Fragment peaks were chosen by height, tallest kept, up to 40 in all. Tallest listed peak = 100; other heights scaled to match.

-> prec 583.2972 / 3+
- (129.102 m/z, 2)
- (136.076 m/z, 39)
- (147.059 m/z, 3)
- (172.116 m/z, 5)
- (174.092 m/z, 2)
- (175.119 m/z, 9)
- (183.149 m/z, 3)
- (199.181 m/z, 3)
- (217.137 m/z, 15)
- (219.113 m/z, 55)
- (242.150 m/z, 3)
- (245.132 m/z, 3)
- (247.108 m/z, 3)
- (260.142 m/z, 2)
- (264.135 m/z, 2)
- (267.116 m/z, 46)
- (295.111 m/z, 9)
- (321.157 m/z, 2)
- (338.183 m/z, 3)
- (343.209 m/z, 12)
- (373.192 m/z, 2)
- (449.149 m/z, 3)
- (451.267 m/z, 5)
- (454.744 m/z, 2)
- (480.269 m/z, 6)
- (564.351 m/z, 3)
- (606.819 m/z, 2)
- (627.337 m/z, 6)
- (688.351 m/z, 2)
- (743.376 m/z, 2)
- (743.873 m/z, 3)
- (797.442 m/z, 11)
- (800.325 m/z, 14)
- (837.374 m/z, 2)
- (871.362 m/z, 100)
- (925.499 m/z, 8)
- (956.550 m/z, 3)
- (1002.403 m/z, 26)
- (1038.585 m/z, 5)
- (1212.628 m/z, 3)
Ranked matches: {"MLQYC[Propionamide]LQGLFHPAR": "99%"}
Elemental formula: C79H122N22O19S2 | Monoisotopic mass: 1746.8698 Da | Mass error: -0.0 ppm | Intensity explained: 30% | Bond coverage: 10 of 13 | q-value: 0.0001 | Protein's organism: Homo sapiens | Observed mass: 1746.870 Da | Residues whose order the peaks leave open: M1-L2, G8-L9, P12-A13
Peaks accounted for: 175.12 y1 | 343.21 y3 | 480.27 y4 | 627.34 y5 | 797.44 y7 | 925.50 y8 | 1038.59 y9 | 1212.63 y10 | 606.82 y10^2 | 688.35 y11^2 | 245.13 b2 | 373.19 b3 | 454.74 y8-17^2 | 743.87 y12-17^2 | 217.14 a2 | 136.08 Y immonium

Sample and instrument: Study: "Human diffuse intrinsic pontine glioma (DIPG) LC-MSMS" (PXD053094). The biological source of the sample is Homo sapiens. Sample details: material: anti-Flag immunoprecipitate from whole-cell lysate; extract: Flag affinity pull-down, SDS-PAGE gel bands. Digestion of the proteins employed trypsin. Measured on Q Exactive HF (HCD).